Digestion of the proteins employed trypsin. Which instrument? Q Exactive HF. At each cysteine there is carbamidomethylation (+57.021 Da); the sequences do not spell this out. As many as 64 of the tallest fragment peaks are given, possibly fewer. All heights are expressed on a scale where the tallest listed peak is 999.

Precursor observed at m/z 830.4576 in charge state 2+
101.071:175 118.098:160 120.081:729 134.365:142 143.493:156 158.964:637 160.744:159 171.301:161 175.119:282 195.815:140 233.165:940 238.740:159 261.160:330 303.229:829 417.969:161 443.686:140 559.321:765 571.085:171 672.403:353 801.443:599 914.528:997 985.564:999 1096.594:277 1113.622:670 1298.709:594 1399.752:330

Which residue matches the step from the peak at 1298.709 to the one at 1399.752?
The separation is 101.043, consistent with threonine (T) at residue mass 101.048.

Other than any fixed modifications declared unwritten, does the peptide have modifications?
None.

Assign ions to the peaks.
y1 = 175.119 | y5 = 559.321 | y6 = 672.403 | y7 = 801.443 | y8 = 914.528 | y9 = 985.564 | y10 = 1113.622 | y12 = 1298.709 | y13 = 1399.752 | b2 = 261.160 | y10-17 = 1096.594 | a2 = 233.165 | imm. Q = 101.071 | imm. F = 120.081

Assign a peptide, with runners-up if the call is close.
IFTGQQALELGLVDR
ID confidence: confident

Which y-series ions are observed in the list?
y1, y5, y6, y7, y8, y9, y10, y12 and y13.

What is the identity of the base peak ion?
At m/z 985.564: y9, corresponding to the last 9 residues (ALELGLVDR), charge 1+.